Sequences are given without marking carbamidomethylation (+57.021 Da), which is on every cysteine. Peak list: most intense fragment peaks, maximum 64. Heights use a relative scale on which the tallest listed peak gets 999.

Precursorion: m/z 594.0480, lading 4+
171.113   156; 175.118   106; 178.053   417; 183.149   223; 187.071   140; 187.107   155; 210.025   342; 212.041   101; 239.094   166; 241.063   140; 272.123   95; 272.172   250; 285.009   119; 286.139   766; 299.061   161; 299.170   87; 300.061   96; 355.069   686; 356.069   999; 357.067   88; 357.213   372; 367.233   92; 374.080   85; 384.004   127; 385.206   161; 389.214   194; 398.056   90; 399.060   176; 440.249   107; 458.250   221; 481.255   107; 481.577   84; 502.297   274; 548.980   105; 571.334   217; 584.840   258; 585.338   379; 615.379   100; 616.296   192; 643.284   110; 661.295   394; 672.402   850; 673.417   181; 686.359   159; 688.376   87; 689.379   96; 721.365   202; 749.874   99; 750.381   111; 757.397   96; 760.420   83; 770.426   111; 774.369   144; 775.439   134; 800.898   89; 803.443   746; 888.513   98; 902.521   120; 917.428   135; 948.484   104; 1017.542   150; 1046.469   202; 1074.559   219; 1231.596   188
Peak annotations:
175.118: y1
187.071: b2
272.172: y2
458.250: y3
571.334: y4
616.296: y10^2+
643.284: b7-H2O
661.295: b7
686.359: y5
721.365: y12^2+
749.874: y13^2+
750.381: y13^2+ 13C
757.397: y6
917.428: y7
1046.469: y8
1231.596: y10
Candidates, best first:
1. GEMKGSAITGPIGKECADLWPR, 0.99
PTMs: only the fixed ones
Backbone bonds with an ion: 13 of 21
Taxon: Arabidopsis thaliana
Observed mass: 2372.163 Da

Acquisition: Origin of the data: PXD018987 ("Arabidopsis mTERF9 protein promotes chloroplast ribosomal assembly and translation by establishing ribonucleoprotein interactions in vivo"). Species sampled: Arabidopsis thaliana. MS instrument: Q Exactive.